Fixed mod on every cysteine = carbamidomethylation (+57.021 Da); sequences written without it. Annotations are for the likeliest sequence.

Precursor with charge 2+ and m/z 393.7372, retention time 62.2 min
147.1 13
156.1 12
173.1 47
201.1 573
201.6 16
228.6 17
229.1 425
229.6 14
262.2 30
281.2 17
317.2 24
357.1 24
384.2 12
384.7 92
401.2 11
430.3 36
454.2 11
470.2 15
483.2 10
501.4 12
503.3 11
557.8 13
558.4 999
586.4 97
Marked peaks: 317.2 -> y3 +GLK | 430.3 -> y4 +I | 558.4 -> y6 +GA | 229.1 -> b2 +DI | 357.1 -> b4 +GA | 201.1 -> a2 | 384.7 -> parent-H2O++
Interpretation: DIGAIGLK [99%]
Theoretical neutral mass: 785.4647 Da
Intensity explained: 86%
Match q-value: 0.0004
Taxon: Prymnesium parvum
Neutral mass: 785.460 Da
Residues whose order the peaks leave open: D1-I2, G3-A4, G6-K8

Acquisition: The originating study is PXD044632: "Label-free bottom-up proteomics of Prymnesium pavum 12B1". Derived from Prymnesium parvum. Experimental condition: strain: 12B1; material: lyophilized cell pellet; extract: tryptic peptides (urea/SDS lysate). Protein digestion was performed with trypsin. Acquired on Orbitrap Fusion with CID. Fragment m/z values are accurate only to about 0.5.